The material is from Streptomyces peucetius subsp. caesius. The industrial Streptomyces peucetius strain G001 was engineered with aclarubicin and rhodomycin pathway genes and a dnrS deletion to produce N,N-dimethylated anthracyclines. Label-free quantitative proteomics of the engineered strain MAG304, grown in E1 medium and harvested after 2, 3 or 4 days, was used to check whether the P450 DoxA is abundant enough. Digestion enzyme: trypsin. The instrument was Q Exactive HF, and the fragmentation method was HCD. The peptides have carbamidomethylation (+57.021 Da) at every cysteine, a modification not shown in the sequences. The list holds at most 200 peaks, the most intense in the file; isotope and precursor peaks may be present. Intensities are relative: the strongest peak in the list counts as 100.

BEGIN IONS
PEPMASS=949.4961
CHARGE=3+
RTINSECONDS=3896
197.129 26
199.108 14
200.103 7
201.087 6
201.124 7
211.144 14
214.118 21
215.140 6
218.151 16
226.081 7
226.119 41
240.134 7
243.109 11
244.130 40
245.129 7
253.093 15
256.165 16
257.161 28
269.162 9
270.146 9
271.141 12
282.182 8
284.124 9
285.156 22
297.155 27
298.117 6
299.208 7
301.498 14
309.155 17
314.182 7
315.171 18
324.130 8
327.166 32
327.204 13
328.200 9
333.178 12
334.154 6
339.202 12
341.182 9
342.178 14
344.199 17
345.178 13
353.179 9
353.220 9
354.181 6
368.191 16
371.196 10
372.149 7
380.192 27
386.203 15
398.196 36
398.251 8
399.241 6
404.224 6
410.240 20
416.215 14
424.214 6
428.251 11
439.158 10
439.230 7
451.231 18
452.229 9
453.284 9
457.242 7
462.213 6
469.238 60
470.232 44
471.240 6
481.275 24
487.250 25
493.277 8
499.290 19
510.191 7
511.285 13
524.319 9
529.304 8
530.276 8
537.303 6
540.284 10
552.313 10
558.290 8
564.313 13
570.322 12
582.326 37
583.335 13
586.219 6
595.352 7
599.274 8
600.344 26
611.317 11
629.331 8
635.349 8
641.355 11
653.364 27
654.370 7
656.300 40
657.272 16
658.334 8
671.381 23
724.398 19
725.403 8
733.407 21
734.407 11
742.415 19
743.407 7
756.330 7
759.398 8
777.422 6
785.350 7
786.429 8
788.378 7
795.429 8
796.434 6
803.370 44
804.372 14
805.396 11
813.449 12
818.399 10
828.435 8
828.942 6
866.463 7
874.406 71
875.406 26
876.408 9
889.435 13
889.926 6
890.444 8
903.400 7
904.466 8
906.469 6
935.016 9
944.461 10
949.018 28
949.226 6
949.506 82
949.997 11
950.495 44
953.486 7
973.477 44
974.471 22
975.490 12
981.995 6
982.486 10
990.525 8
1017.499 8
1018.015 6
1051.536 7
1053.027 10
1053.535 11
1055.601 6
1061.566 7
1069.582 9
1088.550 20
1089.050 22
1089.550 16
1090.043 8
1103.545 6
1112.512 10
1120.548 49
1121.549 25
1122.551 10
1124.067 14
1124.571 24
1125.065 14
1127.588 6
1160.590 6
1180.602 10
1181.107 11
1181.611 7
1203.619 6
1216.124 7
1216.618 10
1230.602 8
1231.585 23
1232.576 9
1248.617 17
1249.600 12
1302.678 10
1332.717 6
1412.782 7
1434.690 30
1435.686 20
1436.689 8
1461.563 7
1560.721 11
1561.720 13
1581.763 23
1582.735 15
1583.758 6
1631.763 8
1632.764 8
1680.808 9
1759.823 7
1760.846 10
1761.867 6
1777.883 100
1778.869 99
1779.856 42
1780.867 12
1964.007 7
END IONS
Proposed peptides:
- TAATAALAAAAGKPVFWQFVAFGEHDAK (firm)
Mods: none
Formula: C133H196N34O36
Theoretical neutral mass: 2845.4551 Da
Precursor mass error: +4.0 ppm
Share of listed intensity explained: 54%
Bonds covered: 24 of 27
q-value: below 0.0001
Measured neutral mass: 2845.466 Da
Assigned peaks: 197.13 int. PV, 200.10 int. AAG, 201.12 y2-NH3, 214.12 int. AAA, 218.15 y2, 226.12 b3-H2O, 244.13 b3, 253.09 int. HD, 256.17 int. AAL, 257.16 int. AGK, 271.14 int. AAAG, 285.16 int. AAAA, 315.17 y3-H2O, 324.13 int. GEH, 327.17 b4-H2O, 327.20 int. AALA, 328.20 int. AAGK, 333.18 y3, 334.15 int. FW, 344.20 int. PVF, 345.18 b4, 398.20 b5-H2O, 416.22 b5, 439.16 int. GEHD, 452.23 y4-H2O, 462.21 int. FWQ, 469.24 b6-H2O, 470.23 y4, 487.25 b6, 530.28 int. PVFW, 582.33 b7-H2O, 599.27 y5, 600.34 b7, 653.36 b8-H2O, 654.37 b8-H2O 13C, 656.30 y6, 658.33 int. PVFWQ, 671.38 b8, 724.40 b9-H2O, 725.40 b9-H2O 13C, 742.42 b9, 785.35 y7-H2O, 795.43 b10-H2O, 796.43 b10-H2O 13C, 803.37 y7, 804.37 y7 13C, 813.45 b10, 866.46 b11-H2O, 874.41 y8, 875.41 y8 13C, 876.41 y8 13C2, 889.44 y15++, 953.49 y16++, 973.48 y9, 982.00 y17++, 1017.50 y18++, 1053.03 y19++, 1053.54 y19++ 13C, 1069.58 b13, 1088.55 y20++, 1089.05 y20++ 13C, 1089.55 y20++ 13C2, 1090.04 y20++ 13C3, 1120.55 y10, 1121.55 y10 13C, 1122.55 y10 13C2, 1124.07 y21++, 1124.57 y21++ 13C, 1125.07 y21++ 13C2, 1180.60 y22++, 1181.11 y22++ 13C, 1181.61 y22++ 13C2, 1216.12 y23++, 1216.62 y23++ 13C, 1230.60 y11-H2O, 1231.59 y11-NH3, 1248.62 y11, 1412.78 b16, 1434.69 y12, 1435.69 y12 13C, 1436.69 y12 13C2, 1581.76 y13, 1680.81 y14, 1760.85 y15-NH3, 1777.88 y15